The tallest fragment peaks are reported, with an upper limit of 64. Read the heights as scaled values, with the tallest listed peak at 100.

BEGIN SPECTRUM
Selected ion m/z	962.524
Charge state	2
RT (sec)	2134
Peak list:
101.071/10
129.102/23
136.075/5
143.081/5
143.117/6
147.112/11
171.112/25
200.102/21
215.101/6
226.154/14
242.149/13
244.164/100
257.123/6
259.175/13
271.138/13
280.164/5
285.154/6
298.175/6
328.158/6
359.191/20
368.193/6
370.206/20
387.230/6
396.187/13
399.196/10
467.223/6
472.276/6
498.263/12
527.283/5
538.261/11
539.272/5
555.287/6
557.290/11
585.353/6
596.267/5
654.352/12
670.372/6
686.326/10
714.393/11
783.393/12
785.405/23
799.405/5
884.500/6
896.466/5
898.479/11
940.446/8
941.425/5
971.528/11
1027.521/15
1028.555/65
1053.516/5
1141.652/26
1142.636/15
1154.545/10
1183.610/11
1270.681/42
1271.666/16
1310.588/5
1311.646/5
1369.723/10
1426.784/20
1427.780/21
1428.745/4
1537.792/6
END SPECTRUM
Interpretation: VAAQQGVELGSGIEIIDPK (confidence 99%)
Chemical formula: C84H142N22O29; Calculated monoisotopic mass: 1923.0313 Da; Intensity explained: 70%; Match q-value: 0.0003; Species: Vibrio cholerae
Annotated peaks:
- y_1 +K, 147.112
- y_2 +P, 244.164
- y_3 +D, 359.191
- y_4 +I, 472.276
- y_5 +I, 585.353
- y_6 +E, 714.393
- y_8 +GI, 884.500
- y_9 +S, 971.528
- y_10 +G, 1028.555
- y_11 +L, 1141.652
- y_12 +E, 1270.681
- y_14 +GV, 1426.784
- b_2 +VA, 171.112
- b_3 +A, 242.149
- b_4 +Q, 370.206
- b_5 +Q, 498.263
- b_6 +G, 555.287
- b_7 +V, 654.352
- b_8 +E, 783.393
- b_9 +L, 896.466
- y_1-H2O, 129.102
- y_2-H2O, 226.154
- y_15-NH3, 1537.792
- b_6-NH3, 538.261
- a_2, 143.117
- int(AA), 143.081
- int(AQ), 200.102
- int(QQ), 257.123
- int(AAQ), 271.138
- int(QGV), 285.154
- int(AQQ), 328.158
- int(AAQQ), 399.196
- immonium Q, 101.071
- y_14 M+1, 1427.780

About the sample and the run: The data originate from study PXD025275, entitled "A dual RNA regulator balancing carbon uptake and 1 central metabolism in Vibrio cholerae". This one is from Vibrio cholerae O1 biovar El Tor str. N16961. Sample details: material: cell lysate immunoprecipitate; genotype: wild type with empty vector control; treatment: anti-FLAG pull-down; medium: LB; time: mid-log phase. Enzyme used for proteolysis: trypsin. Spectra from Q Exactive Plus, fragmentation method HCD.